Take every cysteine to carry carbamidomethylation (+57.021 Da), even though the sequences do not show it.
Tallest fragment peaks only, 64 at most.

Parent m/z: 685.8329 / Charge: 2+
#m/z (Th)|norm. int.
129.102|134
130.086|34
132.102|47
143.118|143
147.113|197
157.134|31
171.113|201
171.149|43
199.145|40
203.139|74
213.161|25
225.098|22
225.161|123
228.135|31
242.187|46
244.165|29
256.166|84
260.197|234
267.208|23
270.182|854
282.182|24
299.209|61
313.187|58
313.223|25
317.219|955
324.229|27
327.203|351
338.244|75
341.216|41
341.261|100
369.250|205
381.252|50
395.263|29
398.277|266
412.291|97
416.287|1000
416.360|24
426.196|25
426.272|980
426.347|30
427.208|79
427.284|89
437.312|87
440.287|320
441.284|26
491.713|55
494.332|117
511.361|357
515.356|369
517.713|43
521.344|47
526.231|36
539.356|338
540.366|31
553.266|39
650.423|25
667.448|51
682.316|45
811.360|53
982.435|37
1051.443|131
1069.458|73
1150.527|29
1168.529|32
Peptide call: HSLSQEENGSVAI (prob. 0.90)
Chemical formula: C56H91N17O23
Matched intensity: 7%
Backbone bonds with an ion: 8 of 12
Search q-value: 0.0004
From protein: pancreatic elastase II (ela2l, Q7SZ51)
Position in protein: 88-100
Organism: Danio rerio
Observed mass: 1369.651 Da
Marked peaks: [(132.10, "y1"), (203.14, "y2"), (225.10, "b2"), (491.71, "b9 2+"), (526.23, "b10-H2O 2+"), (553.27, "b5"), (682.32, "b6"), (811.36, "b7"), (982.44, "b9"), (1051.44, "b10-H2O"), (1069.46, "b10"), (1150.53, "b11-H2O"), (1168.53, "b11")]

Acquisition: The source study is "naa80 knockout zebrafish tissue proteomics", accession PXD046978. In terms of species, the sample is from Danio rerio. Conditions of this sample: material: gut; genotype: wild type. The protease used was trypsin. Peptides were fragmented with HCD and the spectra were recorded on Orbitrap Exploris 480.